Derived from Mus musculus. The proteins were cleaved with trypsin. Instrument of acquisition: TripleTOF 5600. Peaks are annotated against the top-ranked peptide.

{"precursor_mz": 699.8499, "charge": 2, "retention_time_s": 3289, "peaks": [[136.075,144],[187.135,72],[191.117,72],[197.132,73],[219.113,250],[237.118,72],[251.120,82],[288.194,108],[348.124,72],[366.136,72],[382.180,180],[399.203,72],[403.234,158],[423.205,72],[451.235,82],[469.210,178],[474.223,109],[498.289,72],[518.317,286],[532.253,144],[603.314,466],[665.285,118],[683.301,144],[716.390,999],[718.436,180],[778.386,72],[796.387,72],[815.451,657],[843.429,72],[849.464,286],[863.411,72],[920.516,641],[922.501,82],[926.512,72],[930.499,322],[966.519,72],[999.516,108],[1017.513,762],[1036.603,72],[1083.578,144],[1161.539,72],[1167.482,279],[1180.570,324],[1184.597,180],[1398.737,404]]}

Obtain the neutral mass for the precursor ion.
1397.685 Da, obtained as 2 × (m/z − 1.00728).

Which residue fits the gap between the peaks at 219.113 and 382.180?
Gap of 163.067 observed, consistent with residue mass 163.063 for tyrosine (Y).

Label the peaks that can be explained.
403.23 → y3 +DLR
603.31 → y5 +AE
716.39 → y6 +I
815.45 → y7 +V
930.50 → y8 +D
1017.51 → y9 +S
1180.57 → y10 +Y
219.11 → b2 +AF
382.18 → b3 +Y
469.21 → b4 +S
683.30 → b6 +DV
796.39 → b7 +I
999.52 → y9-H2O
665.29 → b6-H2O
778.39 → b7-H2O
191.12 → a2
136.08 → immonium Y

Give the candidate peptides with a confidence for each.
AFYSDVIAEDLR
Confidence: very strong, 99%
Competing matches: n/a

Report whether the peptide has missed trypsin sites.
The peptide contains none.

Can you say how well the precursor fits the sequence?
The mass error is +1.8 ppm, as the calculated m/z is 699.8486.